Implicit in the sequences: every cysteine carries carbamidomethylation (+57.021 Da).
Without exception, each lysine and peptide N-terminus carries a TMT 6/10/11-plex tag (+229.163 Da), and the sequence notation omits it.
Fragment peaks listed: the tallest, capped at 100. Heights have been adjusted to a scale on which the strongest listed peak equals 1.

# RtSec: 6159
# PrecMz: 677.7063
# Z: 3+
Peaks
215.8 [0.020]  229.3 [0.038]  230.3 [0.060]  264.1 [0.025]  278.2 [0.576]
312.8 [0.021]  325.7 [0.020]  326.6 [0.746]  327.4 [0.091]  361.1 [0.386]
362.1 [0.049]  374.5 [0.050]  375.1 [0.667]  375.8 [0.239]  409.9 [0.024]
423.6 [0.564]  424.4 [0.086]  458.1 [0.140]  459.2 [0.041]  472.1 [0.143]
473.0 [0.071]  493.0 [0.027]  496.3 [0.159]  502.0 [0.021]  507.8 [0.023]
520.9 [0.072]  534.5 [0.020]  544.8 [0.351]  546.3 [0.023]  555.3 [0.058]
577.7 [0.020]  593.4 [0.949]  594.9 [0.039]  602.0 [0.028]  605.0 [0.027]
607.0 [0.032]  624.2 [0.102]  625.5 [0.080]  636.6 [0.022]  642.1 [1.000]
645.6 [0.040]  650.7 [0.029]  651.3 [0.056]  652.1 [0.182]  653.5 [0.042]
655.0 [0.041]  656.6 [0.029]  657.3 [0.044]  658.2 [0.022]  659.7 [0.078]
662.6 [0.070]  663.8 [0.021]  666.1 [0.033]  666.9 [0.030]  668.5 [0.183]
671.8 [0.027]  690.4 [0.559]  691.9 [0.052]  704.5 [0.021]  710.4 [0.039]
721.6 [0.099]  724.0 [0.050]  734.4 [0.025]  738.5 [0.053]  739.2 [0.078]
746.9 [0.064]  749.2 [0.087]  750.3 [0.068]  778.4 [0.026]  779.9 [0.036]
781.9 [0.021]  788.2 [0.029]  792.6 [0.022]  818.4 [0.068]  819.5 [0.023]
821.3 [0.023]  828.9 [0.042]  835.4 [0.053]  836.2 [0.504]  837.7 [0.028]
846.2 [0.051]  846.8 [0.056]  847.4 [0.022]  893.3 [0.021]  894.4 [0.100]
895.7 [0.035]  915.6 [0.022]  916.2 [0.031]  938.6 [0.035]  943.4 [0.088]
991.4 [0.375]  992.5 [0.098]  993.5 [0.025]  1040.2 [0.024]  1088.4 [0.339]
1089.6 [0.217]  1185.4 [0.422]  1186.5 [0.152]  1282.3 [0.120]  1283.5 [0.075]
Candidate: MPPPPPPPPPEEYK (prob. 99%)
Calculated monoisotopic mass: 2030.0953 Da | Precursor mass error: +0.9 ppm | Cleavages seen: 10 of 13 | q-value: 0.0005
Assignments: 668.5: y3, 894.4: y5, 991.4: y6, 496.3: y6 2+, 1088.4: y7, 544.8: y7 2+, 1185.4: y8, 593.4: y8 2+, 1282.3: y9, 642.1: y9 2+, 690.4: y10 2+, 836.2: y13 2+, 361.1: b1, 458.1: b2, 555.3: b3, 278.2: b3 2+, 652.1: b4, 326.6: b4 2+, 749.2: b5, 375.1: b5 2+, 423.6: b6 2+, 943.4: b7, 472.1: b7 2+, 624.2: a4, 362.1: b1 M+1, 459.2: b2 M+1, 992.5: y6 M+1, 1089.6: y7 M+1, 1186.5: y8 M+1, 1283.5: y9 M+1

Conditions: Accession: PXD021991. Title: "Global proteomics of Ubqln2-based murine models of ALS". Species in the dataset: Homo sapiens and Mus musculus. The proteins were cleaved with trypsin. How were the ions fragmented? By CID. Expect fragment mass errors of up to 0.5 m/z.